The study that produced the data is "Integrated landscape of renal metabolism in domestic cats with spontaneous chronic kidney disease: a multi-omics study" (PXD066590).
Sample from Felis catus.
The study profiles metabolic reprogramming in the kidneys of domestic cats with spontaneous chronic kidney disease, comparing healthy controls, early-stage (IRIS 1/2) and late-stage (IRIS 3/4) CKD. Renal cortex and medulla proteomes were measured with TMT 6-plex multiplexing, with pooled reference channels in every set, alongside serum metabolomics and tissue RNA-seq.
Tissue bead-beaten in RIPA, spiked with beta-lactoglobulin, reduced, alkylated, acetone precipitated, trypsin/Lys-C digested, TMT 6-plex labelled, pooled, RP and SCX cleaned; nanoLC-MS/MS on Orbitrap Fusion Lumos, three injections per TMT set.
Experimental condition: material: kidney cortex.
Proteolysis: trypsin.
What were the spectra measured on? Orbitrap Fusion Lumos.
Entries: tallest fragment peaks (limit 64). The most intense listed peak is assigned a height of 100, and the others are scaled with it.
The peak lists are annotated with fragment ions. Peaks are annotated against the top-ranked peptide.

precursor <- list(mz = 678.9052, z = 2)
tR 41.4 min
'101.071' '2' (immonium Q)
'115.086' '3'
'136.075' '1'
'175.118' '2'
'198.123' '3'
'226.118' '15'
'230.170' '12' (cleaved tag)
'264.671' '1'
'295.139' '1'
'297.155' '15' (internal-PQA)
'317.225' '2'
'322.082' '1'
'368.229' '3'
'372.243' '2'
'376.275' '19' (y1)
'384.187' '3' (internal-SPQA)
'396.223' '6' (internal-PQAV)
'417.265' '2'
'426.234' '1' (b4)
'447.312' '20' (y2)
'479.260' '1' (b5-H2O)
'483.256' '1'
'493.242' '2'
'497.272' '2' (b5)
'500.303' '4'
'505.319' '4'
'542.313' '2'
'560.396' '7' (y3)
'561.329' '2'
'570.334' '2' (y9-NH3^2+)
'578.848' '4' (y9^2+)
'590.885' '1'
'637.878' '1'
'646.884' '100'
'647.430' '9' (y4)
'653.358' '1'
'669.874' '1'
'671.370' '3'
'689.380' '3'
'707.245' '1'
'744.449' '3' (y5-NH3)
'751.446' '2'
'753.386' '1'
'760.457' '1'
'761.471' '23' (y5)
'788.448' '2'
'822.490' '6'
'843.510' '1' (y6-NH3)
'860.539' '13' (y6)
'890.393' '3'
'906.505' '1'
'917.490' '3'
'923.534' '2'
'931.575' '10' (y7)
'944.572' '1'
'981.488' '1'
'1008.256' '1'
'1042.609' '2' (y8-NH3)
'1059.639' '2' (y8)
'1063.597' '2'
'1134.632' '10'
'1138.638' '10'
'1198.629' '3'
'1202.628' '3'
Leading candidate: LSPQAVNSIAK(+229.16) [very high]
Modifications: a TMT 6/10/11-plex tag on K11 | Molecular formula: C57[13C]4H106N15[15N]O18 | Mass error: -1.3 ppm | Matched intensity: 42% | Protein match: EF-hand domain-containing protein (SRI, A0ABI7WBZ3) | Protein positions: 185-195 | Organism: Felis catus